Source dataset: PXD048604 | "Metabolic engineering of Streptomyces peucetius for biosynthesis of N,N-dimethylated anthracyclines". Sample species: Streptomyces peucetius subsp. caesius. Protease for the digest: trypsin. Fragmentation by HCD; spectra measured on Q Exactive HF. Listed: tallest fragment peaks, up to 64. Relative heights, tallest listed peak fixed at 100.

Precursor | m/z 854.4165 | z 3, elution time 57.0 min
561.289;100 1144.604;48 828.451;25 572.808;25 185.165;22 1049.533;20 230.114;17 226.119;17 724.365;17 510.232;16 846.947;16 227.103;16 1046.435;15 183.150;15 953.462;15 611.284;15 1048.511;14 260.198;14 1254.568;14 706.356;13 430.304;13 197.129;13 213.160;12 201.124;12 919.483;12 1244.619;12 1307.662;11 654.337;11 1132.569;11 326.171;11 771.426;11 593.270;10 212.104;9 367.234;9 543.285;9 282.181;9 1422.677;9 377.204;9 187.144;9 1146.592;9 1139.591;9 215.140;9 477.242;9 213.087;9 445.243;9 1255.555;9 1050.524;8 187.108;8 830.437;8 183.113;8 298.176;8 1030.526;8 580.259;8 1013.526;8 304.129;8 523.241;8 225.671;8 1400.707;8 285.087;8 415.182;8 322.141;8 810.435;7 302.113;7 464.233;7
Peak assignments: 187.14 = y3²⁺ | 260.20 = y2 | 430.30 = y4 | 477.24 = b9²⁺ | 510.23 = b5 | 572.81 = y10²⁺ | 593.27 = b6-H2O | 611.28 = b6 | 654.34 = y11²⁺ | 706.36 = b7-H2O | 724.37 = b7 | 919.48 = y8 | 953.46 = b9 | 1030.53 = y9-NH3 | 1144.60 = y10 | 1254.57 = b11 | 1307.66 = y11 | 1422.68 = y12
Top candidate: HTDGVTITQWDYPQC[+57.0215]ESLGLLK, probability 0.99
Molecular formula: C113H173N29O37S | Calculated mass: 2560.2268 Da | Precursor mass error: +0.3 ppm | Residues whose order the peaks leave open: H1-V5, T8-Q9, P13-Q14, C15-L18, L21-K22